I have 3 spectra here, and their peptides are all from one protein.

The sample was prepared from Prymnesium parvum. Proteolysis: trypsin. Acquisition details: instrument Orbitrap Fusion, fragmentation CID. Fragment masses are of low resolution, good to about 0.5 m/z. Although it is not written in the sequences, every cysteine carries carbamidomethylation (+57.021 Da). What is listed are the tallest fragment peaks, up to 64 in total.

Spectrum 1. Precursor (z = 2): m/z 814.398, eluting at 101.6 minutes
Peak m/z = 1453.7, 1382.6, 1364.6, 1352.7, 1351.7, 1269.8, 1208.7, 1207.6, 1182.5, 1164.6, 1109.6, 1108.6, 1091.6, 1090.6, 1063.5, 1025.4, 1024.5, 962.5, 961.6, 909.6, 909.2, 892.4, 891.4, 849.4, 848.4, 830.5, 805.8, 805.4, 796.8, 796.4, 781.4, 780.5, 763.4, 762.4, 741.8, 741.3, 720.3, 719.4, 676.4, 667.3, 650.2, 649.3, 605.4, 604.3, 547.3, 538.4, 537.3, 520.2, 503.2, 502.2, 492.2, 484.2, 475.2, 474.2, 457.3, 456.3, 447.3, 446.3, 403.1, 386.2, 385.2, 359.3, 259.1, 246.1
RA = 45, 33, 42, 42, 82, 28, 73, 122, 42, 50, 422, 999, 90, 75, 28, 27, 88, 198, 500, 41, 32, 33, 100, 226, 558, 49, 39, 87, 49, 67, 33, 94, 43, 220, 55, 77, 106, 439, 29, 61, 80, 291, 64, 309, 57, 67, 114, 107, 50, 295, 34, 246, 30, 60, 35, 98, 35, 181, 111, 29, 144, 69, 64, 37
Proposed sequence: EFGSVFLEDGTSLAR [almost certain, 99%]
Peak labels: 246.1 [y2+], 259.1 [b2-H2O+], 359.3 [y3+], 403.1 [b4-H2O+], 446.3 [y4+], 447.3 [y4+ iso1], 492.2 [a5+], 502.2 [b5-H2O+], 520.2 [b5+], 547.3 [y5+], 604.3 [y6+], 605.4 [y6+ iso1], 649.3 [b6-H2O+], 650.2 [b6-H2O+ iso1], 667.3 [b6+], 676.4 [y13++], 719.4 [y7+], 720.3 [y7+ iso1], 762.4 [b7-H2O+], 780.5 [b7+], 781.4 [b7+ iso1], 805.4 [precursor-H2O++], 830.5 [y8-H2O+], 848.4 [y8+], 849.4 [y8+ iso1], 891.4 [b8-H2O+], 892.4 [b8-H2O+ iso1], 909.6 [b8+], 961.6 [y9+], 962.5 [y9+ iso1], 1024.5 [b9+], 1025.4 [b9+ iso1], 1063.5 [b10-H2O+], 1090.6 [y10-H2O+], 1091.6 [y10-NH3+], 1108.6 [y10+], 1109.6 [y10+ iso1], 1164.6 [b11-H2O+], 1182.5 [b11+], 1207.6 [y11+], 1208.7 [y11+ iso1], 1351.7 [y13+], 1352.7 [y13+ iso1], 1364.6 [b13-H2O+], 1382.6 [b13+], 1453.7 [b14+]

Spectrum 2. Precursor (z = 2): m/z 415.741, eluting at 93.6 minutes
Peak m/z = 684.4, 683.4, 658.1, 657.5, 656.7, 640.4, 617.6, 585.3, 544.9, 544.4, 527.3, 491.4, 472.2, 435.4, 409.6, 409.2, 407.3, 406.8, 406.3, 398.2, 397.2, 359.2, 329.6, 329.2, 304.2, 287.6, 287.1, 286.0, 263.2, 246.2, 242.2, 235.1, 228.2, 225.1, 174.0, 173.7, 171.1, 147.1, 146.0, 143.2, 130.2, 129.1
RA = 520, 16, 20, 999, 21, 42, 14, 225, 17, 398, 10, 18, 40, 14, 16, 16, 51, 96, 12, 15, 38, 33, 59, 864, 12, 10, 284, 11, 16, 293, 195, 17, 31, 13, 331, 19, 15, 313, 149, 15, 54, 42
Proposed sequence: (+42.01)-MLQGIVK [almost certain, 99%]
Peak labels: 129.1 [y1-H2O+], 130.2 [y1-NH3+], 146.0 [a1+], 147.1 [y1+], 174.0 [b1+], 228.2 [y2-H2O+], 246.2 [y2+], 287.1 [b2+], 329.2 [y6++], 359.2 [y3+], 397.2 [b3-H2O+], 406.8 [precursor-H2O++], 472.2 [b4+], 544.4 [y5+], 585.3 [b5+], 640.4 [y6-NH3+], 657.5 [y6+], 684.4 [b6+]

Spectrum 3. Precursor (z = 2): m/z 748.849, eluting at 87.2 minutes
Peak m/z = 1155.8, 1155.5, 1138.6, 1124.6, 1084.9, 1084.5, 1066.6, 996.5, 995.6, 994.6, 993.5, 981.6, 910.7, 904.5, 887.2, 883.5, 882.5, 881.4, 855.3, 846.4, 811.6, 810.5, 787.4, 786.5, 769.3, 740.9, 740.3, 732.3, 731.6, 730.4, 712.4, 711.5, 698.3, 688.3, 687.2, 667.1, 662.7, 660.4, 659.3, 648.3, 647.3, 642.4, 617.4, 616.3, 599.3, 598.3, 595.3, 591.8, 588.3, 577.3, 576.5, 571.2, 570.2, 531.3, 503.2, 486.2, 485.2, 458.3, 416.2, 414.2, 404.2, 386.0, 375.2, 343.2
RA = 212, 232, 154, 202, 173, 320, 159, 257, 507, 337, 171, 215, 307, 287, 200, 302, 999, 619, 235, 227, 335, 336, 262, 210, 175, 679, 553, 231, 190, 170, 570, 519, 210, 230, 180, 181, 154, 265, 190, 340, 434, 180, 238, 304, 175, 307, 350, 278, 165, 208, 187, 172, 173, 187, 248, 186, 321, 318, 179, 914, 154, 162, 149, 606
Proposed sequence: ENCVISFACAGIR [almost certain, 99%]
Peak labels: 386.0 [b3-H2O+], 404.2 [b3+], 416.2 [y4+], 485.2 [b4-H2O+], 503.2 [b4+], 576.5 [y5+], 588.3 [a5+], 598.3 [b5-H2O+], 616.3 [b5+], 647.3 [y6+], 740.3 [precursor-H2O++], 881.4 [y8+], 904.5 [b8-NH3+], 994.6 [y9+]

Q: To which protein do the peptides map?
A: Uncharacterized protein (AB1Y20_012749, A0AB34IIR4).

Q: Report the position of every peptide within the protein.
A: MLQGIVK (1-7), EFGSVFLEDGTSLAR (83-97), ENCVISFACAGIR (506-518).

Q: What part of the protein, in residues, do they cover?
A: Out of 883 residues, 35; that is 4%.